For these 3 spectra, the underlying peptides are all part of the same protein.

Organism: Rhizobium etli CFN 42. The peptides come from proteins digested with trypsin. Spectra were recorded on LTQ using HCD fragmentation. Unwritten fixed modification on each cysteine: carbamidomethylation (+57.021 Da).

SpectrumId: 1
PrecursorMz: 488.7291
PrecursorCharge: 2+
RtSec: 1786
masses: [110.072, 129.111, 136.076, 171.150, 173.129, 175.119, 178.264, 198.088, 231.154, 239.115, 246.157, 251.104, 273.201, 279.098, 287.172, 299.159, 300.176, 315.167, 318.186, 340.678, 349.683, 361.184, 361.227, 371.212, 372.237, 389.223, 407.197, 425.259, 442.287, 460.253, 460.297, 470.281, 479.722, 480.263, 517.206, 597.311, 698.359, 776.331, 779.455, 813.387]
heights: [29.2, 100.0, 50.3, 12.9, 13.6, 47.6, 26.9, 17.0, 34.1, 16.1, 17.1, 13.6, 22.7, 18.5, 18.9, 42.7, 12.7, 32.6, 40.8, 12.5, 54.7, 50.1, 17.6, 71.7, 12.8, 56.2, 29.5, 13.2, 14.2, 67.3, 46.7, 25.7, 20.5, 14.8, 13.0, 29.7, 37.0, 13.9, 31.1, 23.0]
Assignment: YDTHVGER, 99%
Fragment annotation:
460.253,y4
349.683,y6²⁺
136.076,immonium Y
361.184,y3
175.119,y1
299.159,y5²⁺
698.359,y6
597.311,y5
407.197,y7²⁺
110.072,immonium H
813.387,y7
479.722,prec-H2O²⁺
279.098,b2
239.115,int TH
251.104,a2
517.206,b4
340.678,y6-H2O²⁺

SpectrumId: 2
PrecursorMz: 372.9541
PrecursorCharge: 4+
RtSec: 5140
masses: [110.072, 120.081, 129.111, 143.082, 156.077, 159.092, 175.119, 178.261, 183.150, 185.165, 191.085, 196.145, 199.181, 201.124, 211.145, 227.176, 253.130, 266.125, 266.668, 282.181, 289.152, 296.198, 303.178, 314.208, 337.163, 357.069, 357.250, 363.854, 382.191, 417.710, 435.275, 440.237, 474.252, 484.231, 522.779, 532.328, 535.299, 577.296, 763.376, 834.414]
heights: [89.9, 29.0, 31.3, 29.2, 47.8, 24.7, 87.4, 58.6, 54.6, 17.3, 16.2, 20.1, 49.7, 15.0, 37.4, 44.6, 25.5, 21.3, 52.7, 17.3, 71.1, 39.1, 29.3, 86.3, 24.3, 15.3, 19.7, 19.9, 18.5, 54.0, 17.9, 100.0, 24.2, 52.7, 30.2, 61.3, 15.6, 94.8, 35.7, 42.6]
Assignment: IISMPLAWHHQR, 99%
Fragment annotation:
440.237,y3
577.296,y4
110.072,immonium H
175.119,y1
314.208,b3
289.152,y4²⁺
183.150,int PL-CO
417.710,y6²⁺
199.181,a2
227.176,b2
834.414,y6
296.198,b3-H2O
211.145,int PL
763.376,y5
522.779,y8²⁺
303.178,y2
159.092,immonium W
474.252,y7²⁺
266.125,int HQ
382.191,y5²⁺
282.181,int PLA
201.124,int IS

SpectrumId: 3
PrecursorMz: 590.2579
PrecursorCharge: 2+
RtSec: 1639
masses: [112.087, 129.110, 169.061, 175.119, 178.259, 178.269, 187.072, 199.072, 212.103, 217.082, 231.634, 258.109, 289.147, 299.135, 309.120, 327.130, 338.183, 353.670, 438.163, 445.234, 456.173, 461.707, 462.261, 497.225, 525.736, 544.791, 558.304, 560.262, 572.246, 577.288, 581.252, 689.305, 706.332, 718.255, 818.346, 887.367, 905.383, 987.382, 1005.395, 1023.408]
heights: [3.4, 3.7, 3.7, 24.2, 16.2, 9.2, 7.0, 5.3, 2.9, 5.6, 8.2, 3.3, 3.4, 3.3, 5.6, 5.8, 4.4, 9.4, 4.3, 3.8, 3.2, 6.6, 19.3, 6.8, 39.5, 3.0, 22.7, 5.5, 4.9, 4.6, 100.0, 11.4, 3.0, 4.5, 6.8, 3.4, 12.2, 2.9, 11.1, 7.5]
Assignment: EGASEEDMRR, 99%
Fragment annotation:
581.252,prec-H2O²⁺
525.736,y9²⁺
175.119,y1
462.261,y3
905.383,y7-NH3
689.305,y5-NH3
1005.395,b9
353.670,y5²⁺
187.072,b2
818.346,y6-NH3
497.225,y8²⁺
461.707,y7²⁺
327.130,b4-H2O
217.082,int SE
560.262,y4-NH3
199.072,int SE-H2O
577.288,y4
718.255,b7
445.234,y3-NH3
169.061,b2-H2O
112.087,immonium R-NH3
258.109,b3
456.173,b5-H2O
706.332,y5
987.382,b9-H2O

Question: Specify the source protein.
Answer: Beta-(1-->2)glucan export ATP-binding/permease protein NdvA (ndvA, Q2K342).

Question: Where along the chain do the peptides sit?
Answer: IISMPLAWHHQR (99-110), EGASEEDMRR (434-443), YDTHVGER (461-468).

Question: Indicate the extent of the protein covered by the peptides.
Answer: Coverage: 30 of 587 residues, 5%.